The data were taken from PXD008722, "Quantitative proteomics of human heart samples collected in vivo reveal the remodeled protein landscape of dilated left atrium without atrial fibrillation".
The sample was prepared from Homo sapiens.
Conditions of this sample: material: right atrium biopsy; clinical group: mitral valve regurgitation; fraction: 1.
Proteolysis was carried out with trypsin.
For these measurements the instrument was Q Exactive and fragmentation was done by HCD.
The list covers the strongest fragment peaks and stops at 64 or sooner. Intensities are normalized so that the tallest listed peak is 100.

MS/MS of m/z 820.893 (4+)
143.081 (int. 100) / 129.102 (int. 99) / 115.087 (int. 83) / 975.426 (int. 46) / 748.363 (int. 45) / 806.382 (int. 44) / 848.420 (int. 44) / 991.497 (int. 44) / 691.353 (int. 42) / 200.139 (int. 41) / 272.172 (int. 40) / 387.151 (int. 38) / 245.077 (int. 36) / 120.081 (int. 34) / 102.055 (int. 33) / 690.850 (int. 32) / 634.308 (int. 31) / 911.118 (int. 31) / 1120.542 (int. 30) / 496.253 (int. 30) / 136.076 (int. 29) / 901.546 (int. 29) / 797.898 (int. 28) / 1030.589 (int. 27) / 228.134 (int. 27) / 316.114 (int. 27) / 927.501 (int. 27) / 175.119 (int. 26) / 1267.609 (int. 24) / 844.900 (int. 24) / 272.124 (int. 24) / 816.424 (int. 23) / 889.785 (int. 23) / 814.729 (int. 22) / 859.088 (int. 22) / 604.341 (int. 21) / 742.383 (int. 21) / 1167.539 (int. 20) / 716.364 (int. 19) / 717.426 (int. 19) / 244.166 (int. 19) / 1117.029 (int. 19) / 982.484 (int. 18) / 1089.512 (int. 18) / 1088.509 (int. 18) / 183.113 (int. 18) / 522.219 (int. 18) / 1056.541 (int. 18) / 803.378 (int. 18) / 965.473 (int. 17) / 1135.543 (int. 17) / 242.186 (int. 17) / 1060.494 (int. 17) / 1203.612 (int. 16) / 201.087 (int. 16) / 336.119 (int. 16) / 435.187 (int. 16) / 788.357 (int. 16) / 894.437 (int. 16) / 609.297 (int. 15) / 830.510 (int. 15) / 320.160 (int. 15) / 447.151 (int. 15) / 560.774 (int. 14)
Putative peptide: AAEDYGVIKTDM(ox)FQTVDLFEGKDM(ox)AAVQR (almost certain, 99%)
Mods: oxidation on M12 and oxidation on M24
Molecular formula: C142H222N36O49S2
Calculated mass: 3279.5428 Da
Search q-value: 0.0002
Taxon: Homo sapiens
Observed mass: 3279.543 Da
Order not fixed by the main ion series: G6-V7, I8-K9, T10-Q14, G21-K22, M24-Q28
Ions assigned:
  143.081 b2
  115.087 a2
  748.363 y13^2+
  806.382 y7
  848.420 y15^2+
  991.497 y9
  691.353 y6
  200.139 int(VQ-CO)
  387.151 b4
  245.077 int(ED)
  120.081 immonium F
  102.055 immonium E
  690.850 y12^2+
  634.308 y11^2+
  911.118 y24^3+
  1120.542 y10
  496.253 y9^2+
  136.076 immonium Y
  797.898 y14^2+
  228.134 int(VQ)
  316.114 int(AED)
  927.501 y9-CH4SO
  175.119 y1
  1267.609 y11
  272.124 b3
  816.424 y15-CH4SO^2+
  859.088 y22^3+
  742.383 y7-CH4SO
  1167.539 y20^2+
  716.364 y13-CH4SO^2+
  1056.541 y10-CH4SO
  965.473 y25^3+
  1135.543 y20-CH4SO^2+
  242.186 int(IK)
  1203.612 y11-CH4SO
  201.087 int(AE)
  336.119 int(DYG)
  435.187 int(DYGV)
  320.160 int(YGV)
  560.774 y10^2+